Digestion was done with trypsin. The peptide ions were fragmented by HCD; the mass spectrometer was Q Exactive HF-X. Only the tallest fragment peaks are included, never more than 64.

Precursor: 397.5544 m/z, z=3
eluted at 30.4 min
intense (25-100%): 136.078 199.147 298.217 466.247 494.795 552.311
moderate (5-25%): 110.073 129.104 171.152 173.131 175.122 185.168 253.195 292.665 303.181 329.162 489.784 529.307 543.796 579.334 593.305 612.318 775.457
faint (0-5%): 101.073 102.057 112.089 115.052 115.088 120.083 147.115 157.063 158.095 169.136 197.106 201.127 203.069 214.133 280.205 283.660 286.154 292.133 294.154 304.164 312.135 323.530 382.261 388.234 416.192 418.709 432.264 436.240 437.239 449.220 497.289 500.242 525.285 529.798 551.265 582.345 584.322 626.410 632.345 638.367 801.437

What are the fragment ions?
101.073 immonium Q
112.089 immonium R-NH3
136.078 immonium Y
158.095 y1-NH3+
175.122 y1+
203.069 b2+
214.133 int GR
286.154 y2-NH3+
292.133 int YQ
303.181 y2+
329.162 int N[+0.9840]GR
388.234 y6++
416.192 b4+
449.220 y3-NH3+
466.247 y3+
494.795 y8++
543.796 y9-NH3++
552.311 y9++
579.334 y4+
584.322 a6+
612.318 b6+
775.457 y6+

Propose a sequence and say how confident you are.
SN[+0.9840]GRPVLYQR, 99%

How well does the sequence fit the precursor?
That is an error of +17.6 ppm, since the calculated m/z is 397.5474.

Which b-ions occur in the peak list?
b2, b4 and b6.